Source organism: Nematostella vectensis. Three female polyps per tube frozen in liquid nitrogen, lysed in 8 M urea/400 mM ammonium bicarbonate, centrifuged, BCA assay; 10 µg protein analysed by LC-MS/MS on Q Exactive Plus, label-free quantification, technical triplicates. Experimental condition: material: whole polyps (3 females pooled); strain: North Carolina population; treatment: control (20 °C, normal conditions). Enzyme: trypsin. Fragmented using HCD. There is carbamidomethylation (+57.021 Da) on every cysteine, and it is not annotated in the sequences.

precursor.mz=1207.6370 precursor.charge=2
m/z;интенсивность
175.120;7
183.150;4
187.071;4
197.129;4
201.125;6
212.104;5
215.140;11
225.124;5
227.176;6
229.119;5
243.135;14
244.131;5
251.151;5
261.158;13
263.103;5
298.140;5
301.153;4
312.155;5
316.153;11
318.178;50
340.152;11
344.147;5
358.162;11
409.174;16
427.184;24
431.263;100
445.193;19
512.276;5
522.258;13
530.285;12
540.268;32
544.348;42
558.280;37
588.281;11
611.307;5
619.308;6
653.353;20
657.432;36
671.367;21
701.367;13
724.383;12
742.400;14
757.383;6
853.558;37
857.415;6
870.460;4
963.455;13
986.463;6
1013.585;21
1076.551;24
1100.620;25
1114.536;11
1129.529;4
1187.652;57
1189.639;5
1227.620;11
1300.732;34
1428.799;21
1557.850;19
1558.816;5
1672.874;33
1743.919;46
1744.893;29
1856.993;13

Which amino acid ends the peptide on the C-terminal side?
That is lysine (K).

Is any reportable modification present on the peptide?
No, nothing to report.

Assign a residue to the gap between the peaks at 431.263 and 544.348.
That is a gap of 113.085, so it matches leucine or isoleucine (L/I) (residue mass 113.084).

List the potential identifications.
{"ELDSLLADEQLSSCPVLILGNK": "very high"}

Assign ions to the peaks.
187.071 AD internal; 197.129 PV internal; 201.125 SL internal; 215.140 a2; 225.124 b2-H2O; 227.176 LL internal; 229.119 LD internal; 243.135 b2; 244.131 y2-NH3; 261.158 y2; 298.140 LDS-H2O internal; 301.153 y3-NH3; 316.153 LDS internal; 318.178 y3; 340.152 b3-H2O; 358.162 b3; 427.184 b4-H2O; 431.263 y4; 445.193 b4; 530.285 a5; 540.268 b5-H2O; 544.348 y5; 558.280 b5; 653.353 b6-H2O; 657.432 y6; 671.367 b6; 724.383 b7-H2O; 742.400 b7; 853.558 y8; 857.415 b8; 986.463 b9; 1013.585 y9; 1100.620 y10; 1114.536 b10; 1187.652 y11; 1227.620 b11; 1300.732 y12; 1428.799 y13; 1557.850 y14; 1672.874 y15; 1743.919 y16; 1856.993 y17